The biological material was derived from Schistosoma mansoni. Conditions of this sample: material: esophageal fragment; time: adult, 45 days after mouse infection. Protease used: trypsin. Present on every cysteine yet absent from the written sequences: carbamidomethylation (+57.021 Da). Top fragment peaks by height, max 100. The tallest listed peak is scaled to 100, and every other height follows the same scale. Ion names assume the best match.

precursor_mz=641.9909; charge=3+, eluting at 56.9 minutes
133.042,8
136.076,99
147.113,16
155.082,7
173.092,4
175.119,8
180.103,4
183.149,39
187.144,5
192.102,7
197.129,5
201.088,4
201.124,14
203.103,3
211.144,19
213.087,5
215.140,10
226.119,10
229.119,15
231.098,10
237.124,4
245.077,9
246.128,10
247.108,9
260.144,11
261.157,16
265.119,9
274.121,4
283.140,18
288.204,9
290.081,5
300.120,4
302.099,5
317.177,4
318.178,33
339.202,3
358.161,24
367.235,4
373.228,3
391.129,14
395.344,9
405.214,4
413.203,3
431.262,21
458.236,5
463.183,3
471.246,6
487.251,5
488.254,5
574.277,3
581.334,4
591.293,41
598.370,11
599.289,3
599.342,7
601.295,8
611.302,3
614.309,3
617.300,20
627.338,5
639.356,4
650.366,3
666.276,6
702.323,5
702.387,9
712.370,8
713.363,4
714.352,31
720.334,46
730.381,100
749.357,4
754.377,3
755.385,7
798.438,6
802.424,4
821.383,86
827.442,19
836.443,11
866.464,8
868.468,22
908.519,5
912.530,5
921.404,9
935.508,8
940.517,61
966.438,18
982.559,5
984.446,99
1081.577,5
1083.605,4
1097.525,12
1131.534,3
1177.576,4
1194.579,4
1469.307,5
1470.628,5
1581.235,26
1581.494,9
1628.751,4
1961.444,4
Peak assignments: 133.042 [imm(C(cam))] | 136.076 [imm(Y)] | 147.113 [y1] | 183.149 [internal LP-CO] | 201.124 [internal LD-CO] | 203.103 [internal TE-CO] | 211.144 [internal LP] | 213.087 [internal TE-H2O] | 229.119 [internal LD] | 231.098 [internal TE] | 237.124 [internal YT-CO] | 245.077 [internal DE] | 246.128 [internal CI-CO] | 247.108 [internal YT-H2O] | 260.144 [b2] | 261.157 [y2] | 265.119 [internal YT] | 274.121 [internal CI] | 290.081 [internal EC] | 318.178 [y3] | 358.161 [internal LDE] | 373.228 [b3] | 391.129 [internal TEC] | 405.214 [b7-H2O++] | 431.262 [y4] | 471.246 [internal LDEL] | 488.254 [b4] | 591.293 [y5] | 599.289 [b5-H2O] | 617.300 [b5] | 702.323 [y6-H2O] | 702.387 [a6] | 712.370 [b6-H2O] | 713.363 [b6-NH3] | 720.334 [y6] | 730.381 [b6] | 821.383 [y7] | 827.442 [b7] | 940.517 [b8] | 966.438 [y8-H2O] | 984.446 [y8] | 1097.525 [y9] | 1194.579 [y10]
Sequences that fit: {"MKLDELPIYTECIGNK": 0.99}
Modified residues: only the fixed ones | Chemical formula: C84H138N20O27S2 | Precursor error: +1.4 ppm | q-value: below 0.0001 | Source protein: MICOS complex subunit (A0A3Q0KQA6) | Protein positions: 1-16 | Organism: Schistosoma mansoni | Precursor neutral mass: 1922.951 Da | Residues the ladder does not order: M1-K2